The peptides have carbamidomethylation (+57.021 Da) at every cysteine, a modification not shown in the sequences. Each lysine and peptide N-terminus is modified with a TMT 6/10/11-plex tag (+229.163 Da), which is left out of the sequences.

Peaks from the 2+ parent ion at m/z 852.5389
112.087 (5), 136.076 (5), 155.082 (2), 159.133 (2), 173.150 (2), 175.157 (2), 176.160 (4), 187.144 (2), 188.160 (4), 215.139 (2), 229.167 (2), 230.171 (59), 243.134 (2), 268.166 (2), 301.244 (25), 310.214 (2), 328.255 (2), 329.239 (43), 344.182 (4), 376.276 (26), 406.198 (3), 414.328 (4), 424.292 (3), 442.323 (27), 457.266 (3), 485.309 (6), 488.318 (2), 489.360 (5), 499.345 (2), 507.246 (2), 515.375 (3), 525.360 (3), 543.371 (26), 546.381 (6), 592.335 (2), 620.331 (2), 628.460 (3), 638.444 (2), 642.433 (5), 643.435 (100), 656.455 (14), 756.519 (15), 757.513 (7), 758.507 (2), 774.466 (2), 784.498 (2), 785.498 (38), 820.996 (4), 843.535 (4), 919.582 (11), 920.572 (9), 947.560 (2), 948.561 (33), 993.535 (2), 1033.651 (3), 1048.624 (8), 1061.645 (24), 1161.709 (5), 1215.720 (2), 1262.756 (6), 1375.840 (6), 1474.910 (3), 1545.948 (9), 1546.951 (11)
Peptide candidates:
- VLTLEYLPGIK (confidence 0.99)
Mods: only the fixed ones
Molecular formula: C76[13C]8H140N14[15N]2O20
Monoisotopic mass: 1703.0639 Da
Error: -0.4 ppm
Intensity explained: 87%
Bonds covered: 10 of 10
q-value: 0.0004
Protein match: ABC1 atypical kinase-like domain-containing protein (Synpcc7942_0868, Q31PX1)
Location: 264-274
Precursor neutral mass: 1703.063 Da
Order taken from the database: none
Peak identities:
Y immonium	136.076
int(PG)	155.082
int(LT-28)	187.144
int(LT)	215.139
intact tag	230.171
int(LE)	243.134
int(LPG)	268.166
a1	301.244
b1	329.239
int(TLE)	344.182
y1	376.276
int(LEY)	406.198
a2	414.328
b2	442.323
int(LTLE)	457.266
y2	489.360
int(TLEY)	507.246
a3	515.375
b3-18	525.360
b3	543.371
y3	546.381
a4	628.460
b4-18	638.444
y4	643.435
b4	656.455
y5	756.519
a5	757.513
a5+i	758.507
b5	785.498
precursor-18^2	843.535
y6	919.582
a6	920.572
b6	948.561
a7	1033.651
y7	1048.624
b7	1061.645
y8	1161.709
b9	1215.720
y9	1262.756
y10	1375.840

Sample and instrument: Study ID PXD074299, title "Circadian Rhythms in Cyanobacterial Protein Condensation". Taxon: Synechococcus elongatus PCC 7942 = FACHB-805. Sample details: strain: PCC 7942; time: dusk; extract: soluble supernatant fraction. The enzyme used for digestion was trypsin. MS instrument: Orbitrap Fusion Lumos | fragmentation: HCD.